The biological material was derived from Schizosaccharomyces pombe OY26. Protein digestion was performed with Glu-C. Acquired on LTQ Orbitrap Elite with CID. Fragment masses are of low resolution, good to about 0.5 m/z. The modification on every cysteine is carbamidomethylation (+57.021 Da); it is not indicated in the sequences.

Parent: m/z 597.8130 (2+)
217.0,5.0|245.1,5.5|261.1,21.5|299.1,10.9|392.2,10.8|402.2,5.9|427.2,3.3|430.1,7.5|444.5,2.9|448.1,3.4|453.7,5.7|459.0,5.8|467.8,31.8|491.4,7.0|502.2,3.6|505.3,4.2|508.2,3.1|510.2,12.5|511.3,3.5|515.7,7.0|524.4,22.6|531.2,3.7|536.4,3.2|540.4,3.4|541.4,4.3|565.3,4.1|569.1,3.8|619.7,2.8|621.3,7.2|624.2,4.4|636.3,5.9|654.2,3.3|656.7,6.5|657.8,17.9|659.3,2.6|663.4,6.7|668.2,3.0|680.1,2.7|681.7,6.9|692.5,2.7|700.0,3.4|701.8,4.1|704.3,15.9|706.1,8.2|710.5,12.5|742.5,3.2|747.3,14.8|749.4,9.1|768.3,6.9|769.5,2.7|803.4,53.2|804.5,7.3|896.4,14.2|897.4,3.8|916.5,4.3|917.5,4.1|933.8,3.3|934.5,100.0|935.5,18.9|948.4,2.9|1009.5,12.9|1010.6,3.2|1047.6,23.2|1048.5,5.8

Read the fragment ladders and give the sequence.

Precursor at m/z 597.8130 and 2+, hence neutral mass 1193.611 Da.

y series, C-terminal residue first, counted from water plus a proton (19.018):
y2 261.1: +242.1 = tentatively E + L/I, or K/Q + N, order unknown
y3 392.2: +131.1 = M
y5 654.2: +262.0 = tentatively D + F, or D + M(+15.99), or M + M, or V + Y, order unknown
y ion 768.3: +114.1 = possibly N, or G + G
y ion 896.4: +128.1 = K/Q
y ion 1009.5: +113.1 = L/I
MH+ exceeds the last y ion by 185.1, corresponding to tentatively A + N, or G + K/Q, order unknown

b ladder, read from the N-terminal end, beginning with a proton (1.007):
b ion 299.1: +298.1 = a gap of unknown composition
b ion 427.2: +128.1 = K/Q
b ion 541.4: +114.2 = possibly N, or G + G
b ion 704.3: +162.9 = Y
b ion 803.4: +99.1 = V
b ion 934.5: +131.1 = M
b ion 1047.6: +113.1 = L/I
Interval from the last b ion to the full peptide (MH+ less H2O): 129.0 = E

These singly charged ions give only part of the sequence: [185.1]L(K/Q)[114.2]YVMLE. Each L may be isoleucine.

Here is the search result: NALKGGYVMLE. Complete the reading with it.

NA accounts for the 185.1 gap (calc. 185.080).
GG accounts for the 114.2 gap (calc. 114.043).
Peptide mass: 1193.611 Da (calculated).

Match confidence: high, 99%
Fragment matches: 261.1 [y2] | 299.1 [b3] | 392.2 [y3] | 427.2 [b4] | 467.8 [b9^2+] | 505.3 [y9^2+] | 524.4 [b10^2+] | 541.4 [b6] | 636.3 [y5-H2O] | 654.2 [y5] | 704.3 [b7] | 768.3 [y7] | 769.5 [y7 isotope] | 803.4 [b8] | 804.5 [b8 isotope] | 896.4 [y8] | 897.4 [y8 isotope] | 916.5 [b9-H2O] | 934.5 [b9] | 935.5 [b9 isotope] | 1009.5 [y9] | 1010.6 [y9 isotope] | 1047.6 [b10] | 1048.5 [b10 isotope]